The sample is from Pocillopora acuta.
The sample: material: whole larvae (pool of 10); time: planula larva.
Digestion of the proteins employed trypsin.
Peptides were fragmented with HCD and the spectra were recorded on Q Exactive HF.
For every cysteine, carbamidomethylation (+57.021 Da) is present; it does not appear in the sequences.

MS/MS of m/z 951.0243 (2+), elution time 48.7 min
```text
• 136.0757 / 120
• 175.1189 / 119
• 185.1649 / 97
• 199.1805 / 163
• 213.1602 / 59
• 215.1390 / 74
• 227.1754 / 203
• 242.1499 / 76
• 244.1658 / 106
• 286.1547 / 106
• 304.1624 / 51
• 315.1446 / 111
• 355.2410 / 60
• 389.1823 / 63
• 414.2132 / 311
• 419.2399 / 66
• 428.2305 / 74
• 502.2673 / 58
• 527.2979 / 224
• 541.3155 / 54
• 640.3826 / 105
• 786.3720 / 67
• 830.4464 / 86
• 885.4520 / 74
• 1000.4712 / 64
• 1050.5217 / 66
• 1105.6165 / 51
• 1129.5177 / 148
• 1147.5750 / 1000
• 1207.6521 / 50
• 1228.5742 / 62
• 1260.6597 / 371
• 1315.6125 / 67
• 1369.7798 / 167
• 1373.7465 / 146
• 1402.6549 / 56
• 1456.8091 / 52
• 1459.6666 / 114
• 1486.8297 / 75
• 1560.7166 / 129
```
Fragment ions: 136.0757 [Y immonium], 175.1189 [y1], 199.1805 [LI-CO internal], 227.1754 [LI internal], 242.1499 [QL internal], 286.1547 [b2], 304.1624 [y2], 315.1446 [WQ internal], 414.2132 [b3], 428.2305 [WQL internal], 527.2979 [b4], 541.3155 [WQLI internal], 640.3826 [b5], 1050.5217 [y10], 1147.5750 [y11], 1260.6597 [y12], 1373.7465 [y13], 1486.8297 [y14]
Assignment: VWQLILPGYGLGAVEER selected as M+1, strong, 90%
PTMs: none | Bonds covered: 8 of 16 | Neutral mass: 1900.034 Da (M+1 peak)